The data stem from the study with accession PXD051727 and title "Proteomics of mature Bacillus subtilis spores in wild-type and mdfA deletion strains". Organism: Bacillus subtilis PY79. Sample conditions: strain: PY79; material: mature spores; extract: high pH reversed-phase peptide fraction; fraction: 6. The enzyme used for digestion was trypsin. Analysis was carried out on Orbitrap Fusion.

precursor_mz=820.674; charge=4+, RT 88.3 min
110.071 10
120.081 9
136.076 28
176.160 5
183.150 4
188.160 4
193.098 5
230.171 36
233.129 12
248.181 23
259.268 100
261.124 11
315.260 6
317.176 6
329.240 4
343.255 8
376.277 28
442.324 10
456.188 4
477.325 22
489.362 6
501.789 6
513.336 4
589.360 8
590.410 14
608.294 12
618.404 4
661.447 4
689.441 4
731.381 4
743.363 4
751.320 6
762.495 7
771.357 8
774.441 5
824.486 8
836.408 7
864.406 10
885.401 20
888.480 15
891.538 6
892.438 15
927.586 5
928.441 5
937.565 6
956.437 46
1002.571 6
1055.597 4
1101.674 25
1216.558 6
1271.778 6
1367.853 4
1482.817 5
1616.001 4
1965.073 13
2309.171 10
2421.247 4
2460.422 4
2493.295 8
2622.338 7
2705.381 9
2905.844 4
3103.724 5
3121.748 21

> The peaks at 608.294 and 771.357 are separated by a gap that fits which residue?
The match is tyrosine (Y): gap 163.063, residue mass 163.063.

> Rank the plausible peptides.
(+229.16)-SM(+15.99)SGYNAPYVPGWDTHGLPIETALTK(+229.16)
Conf.: 99%

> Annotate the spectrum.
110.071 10 imm(H)
120.081 9 none
136.076 28 imm(Y)
176.160 5 none
183.150 4 none
188.160 4 none
193.098 5 none
230.171 36 tag ion
233.129 12 none
248.181 23 none
259.268 100 none
261.124 11 none
315.260 6 none
317.176 6 none
329.240 4 none
343.255 8 none
376.277 28 y1
442.324 10 none
456.188 4 internal PGWD
477.325 22 y2
489.362 6 none
501.789 6 none
513.336 4 none
589.360 8 none
590.410 14 y3
608.294 12 b4
618.404 4 none
661.447 4 y4
689.441 4 none
731.381 4 none
743.363 4 a5
751.320 6 none
762.495 7 y5
771.357 8 b5
774.441 5 none
824.486 8 none
836.408 7 none
864.406 10 none
885.401 20 b6
888.480 15 none
891.538 6 y6
892.438 15 b7-64
927.586 5 none
928.441 5 a7
937.565 6 none
956.437 46 b7
1002.571 6 none
1055.597 4 none
1101.674 25 y8
1216.558 6 b9
1271.778 6 y10
1367.853 4 none
1482.817 5 none
1616.001 4 none
1965.073 13 y16
2309.171 10 none
2421.247 4 none
2460.422 4 none
2493.295 8 none
2622.338 7 none
2705.381 9 none
2905.844 4 none
3103.724 5 none
3121.748 21 none

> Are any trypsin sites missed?
Zero.